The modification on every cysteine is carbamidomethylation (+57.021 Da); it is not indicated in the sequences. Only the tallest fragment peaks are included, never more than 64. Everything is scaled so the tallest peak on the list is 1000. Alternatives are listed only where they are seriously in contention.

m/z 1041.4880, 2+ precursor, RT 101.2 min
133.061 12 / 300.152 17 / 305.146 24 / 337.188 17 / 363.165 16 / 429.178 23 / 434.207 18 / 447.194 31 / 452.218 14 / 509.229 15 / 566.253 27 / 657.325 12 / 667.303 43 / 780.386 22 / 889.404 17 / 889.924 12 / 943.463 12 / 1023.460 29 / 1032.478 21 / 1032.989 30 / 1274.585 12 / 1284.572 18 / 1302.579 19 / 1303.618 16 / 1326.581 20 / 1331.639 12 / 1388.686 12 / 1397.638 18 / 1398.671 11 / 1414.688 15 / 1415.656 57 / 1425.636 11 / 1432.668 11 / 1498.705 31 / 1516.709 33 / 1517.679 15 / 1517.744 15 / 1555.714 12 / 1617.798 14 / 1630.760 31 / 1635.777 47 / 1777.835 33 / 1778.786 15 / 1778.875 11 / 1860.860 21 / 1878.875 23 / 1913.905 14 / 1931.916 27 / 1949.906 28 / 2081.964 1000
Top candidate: ELGM[+15.9949]PIVMHDYLTGGFTAN
ID confidence: firm
Modified residues: oxidation on M4
Monoisotopic mass: 2080.9598 Da
Backbone bonds with an ion: 13 of 18
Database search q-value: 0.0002
Peptide ends: one end was not made by the enzyme
Residues whose order the peaks leave open: E1-G3, P5-I6, M8-D10
Peak assignments:
133.061 12 (y1) / 300.152 17 (b3) / 305.146 24 (y3) / 337.188 17 (n/a) / 363.165 16 (int TGGF) / 429.178 23 (b4-H2O) / 434.207 18 (y4-H2O) / 447.194 31 (b4) / 452.218 14 (y4) / 509.229 15 (y5) / 566.253 27 (y6) / 657.325 12 (b6) / 667.303 43 (y7) / 780.386 22 (y8) / 889.404 17 (b16^2) / 889.924 12 (n/a) / 943.463 12 (y9) / 1023.460 29 (n/a) / 1032.478 21 (precursor-H2O^2) / 1032.989 30 (precursor-NH3^2) / 1274.585 12 (a11) / 1284.572 18 (b11-H2O) / 1302.579 19 (b11) / 1303.618 16 (n/a) / 1326.581 20 (y12) / 1331.639 12 (n/a) / 1388.686 12 (n/a) / 1397.638 18 (b12-H2O) / 1398.671 11 (n/a) / 1414.688 15 (n/a) / 1415.656 57 (b12) / 1425.636 11 (y13) / 1432.668 11 (n/a) / 1498.705 31 (b13-H2O) / 1516.709 33 (b13) / 1517.679 15 (n/a) / 1517.744 15 (n/a) / 1555.714 12 (b14-H2O) / 1617.798 14 (y15-H2O) / 1630.760 31 (b15) / 1635.777 47 (y15) / 1777.835 33 (b16) / 1778.786 15 (n/a) / 1778.875 11 (n/a) / 1860.860 21 (b17-H2O) / 1878.875 23 (b17) / 1913.905 14 (n/a) / 1931.916 27 (b18-H2O) / 1949.906 28 (b18) / 2081.964 1000 (precursor)

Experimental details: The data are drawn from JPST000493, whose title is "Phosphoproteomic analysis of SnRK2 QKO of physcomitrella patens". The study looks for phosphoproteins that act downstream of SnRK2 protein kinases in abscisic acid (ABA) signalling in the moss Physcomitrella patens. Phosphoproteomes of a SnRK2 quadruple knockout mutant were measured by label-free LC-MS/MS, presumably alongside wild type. Recorded for this sample: organism: Physcomitrella patens. Peptides were generated by digestion with trypsin. These spectra were measured on TripleTOF 5600.